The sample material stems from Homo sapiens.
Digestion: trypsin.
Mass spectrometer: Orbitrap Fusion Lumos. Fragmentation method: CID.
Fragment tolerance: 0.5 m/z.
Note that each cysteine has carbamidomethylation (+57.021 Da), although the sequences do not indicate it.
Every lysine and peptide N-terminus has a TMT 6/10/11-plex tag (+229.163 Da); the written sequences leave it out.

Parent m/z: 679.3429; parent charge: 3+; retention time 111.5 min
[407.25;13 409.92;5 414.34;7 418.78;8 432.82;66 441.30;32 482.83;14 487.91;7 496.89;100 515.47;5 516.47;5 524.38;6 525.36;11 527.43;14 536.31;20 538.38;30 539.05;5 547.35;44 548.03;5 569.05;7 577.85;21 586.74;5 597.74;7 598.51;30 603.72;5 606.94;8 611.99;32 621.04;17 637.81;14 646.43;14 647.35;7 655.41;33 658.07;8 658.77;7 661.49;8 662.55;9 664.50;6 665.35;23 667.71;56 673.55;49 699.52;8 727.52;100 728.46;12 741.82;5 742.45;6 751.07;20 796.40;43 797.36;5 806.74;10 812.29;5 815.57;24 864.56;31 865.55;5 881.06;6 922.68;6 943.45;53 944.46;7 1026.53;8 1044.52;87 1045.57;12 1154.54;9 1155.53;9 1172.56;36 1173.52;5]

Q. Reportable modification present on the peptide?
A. None to report.

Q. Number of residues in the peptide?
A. It has 15 residues.

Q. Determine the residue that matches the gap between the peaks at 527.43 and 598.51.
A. A residue mass of 71.04, that of alanine (A), matches the observed gap of 71.08.

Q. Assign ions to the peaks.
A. 407.25: y3, 536.31: y4, 665.35: y5, 796.40: y6, 943.45: y7, 1044.52: y8, 1172.56: y9, 586.74: y9(2+), 655.41: y10(2+), 414.34: b2, 527.43: b3, 598.51: b4, 727.52: b5, 864.56: b6, 432.82: b6(2+), 496.89: b7(2+), 547.35: b8(2+), 621.04: b9(2+), 751.07: b11(2+), 815.57: b12(2+), 881.06: b13(2+), 1026.53: y8-18, 1154.54: y9-18, 577.85: y9-18(2+), 646.43: y10-18(2+), 487.91: b7-18(2+), 538.38: b8-18(2+), 611.99: b9-18(2+), 699.52: a5, 673.55: precursor-18(3+), 728.46: b5 iso1, 797.36: y6 iso1, 865.55: b6 iso1, 944.46: y7 iso1, 1045.57: y8 iso1, 1173.52: y9 iso1

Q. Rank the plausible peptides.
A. ALIAEHQTFMEEMTR
Conf.: 99%

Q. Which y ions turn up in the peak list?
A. y3, y4, y5, y6, y7, y8, y9 and y10.

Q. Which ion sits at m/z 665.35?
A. The annotation at m/z 665.35 is y5, which stands for the last 5 residues (EEMTR), charge 1+.

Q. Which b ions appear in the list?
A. b2, b3, b4, b5, b6, b7, b8, b9, b11, b12 and b13.

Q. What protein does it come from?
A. Microtubule-actin cross-linking factor 1, isoforms 6/7 (MACF1, O94854), residues 3045 to 3059 (not unique: other genes encoding it, 1).